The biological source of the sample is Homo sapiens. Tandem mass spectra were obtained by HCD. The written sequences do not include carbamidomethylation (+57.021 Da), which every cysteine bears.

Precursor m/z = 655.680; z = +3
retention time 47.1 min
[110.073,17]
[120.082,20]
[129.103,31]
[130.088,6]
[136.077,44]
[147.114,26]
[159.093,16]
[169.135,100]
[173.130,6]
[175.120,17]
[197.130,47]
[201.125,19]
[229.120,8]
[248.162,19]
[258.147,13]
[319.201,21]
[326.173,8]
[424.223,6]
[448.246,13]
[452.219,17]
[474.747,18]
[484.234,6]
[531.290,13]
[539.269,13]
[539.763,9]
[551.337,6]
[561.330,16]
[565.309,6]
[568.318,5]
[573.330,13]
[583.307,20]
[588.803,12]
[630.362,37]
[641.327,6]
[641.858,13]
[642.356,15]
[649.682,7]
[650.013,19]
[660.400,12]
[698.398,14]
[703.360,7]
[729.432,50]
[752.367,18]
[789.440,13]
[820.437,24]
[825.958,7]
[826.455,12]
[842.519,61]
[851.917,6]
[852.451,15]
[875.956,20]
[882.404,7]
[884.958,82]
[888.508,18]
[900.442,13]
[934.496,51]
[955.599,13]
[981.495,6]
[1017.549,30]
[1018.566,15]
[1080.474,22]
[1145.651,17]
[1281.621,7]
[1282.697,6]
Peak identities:
a2: 169.135
y15^2: 884.958
y16^2: 934.496
b2: 197.130
y1-H2O: 129.103
y9: 1017.549
y1: 147.114
y14^2: 820.437
y3: 319.201
y15-H2O^2: 875.956
y2: 248.162
prec-NH3^3: 650.013
internal-VE-CO: 201.125
y8: 888.508
b8^2: 474.747
imm. H: 110.073
y10: 1145.651
y5: 561.330
y11^2 M+1: 642.356
y12^2: 698.398
y7: 789.440
y10^2: 573.330
b9^2: 539.269
y11^2: 641.858
y4: 448.246
internal-KE: 258.147
y6: 660.400
b10^2: 588.803
internal-VE: 229.120
b3: 326.173
prec-H2O^3: 649.682
y1-NH3: 130.088
y11: 1282.697
Best hit: PVEDELHKEVEVIEATK
Probability: 99%
Calculated mass: 1964.0102 Da | Matched intensity: 60% | Backbone bonds with an ion: 15 of 16 | Organism: Homo sapiens | Measured neutral mass: 1964.018 Da | Residues whose order the peaks leave open: D4-E5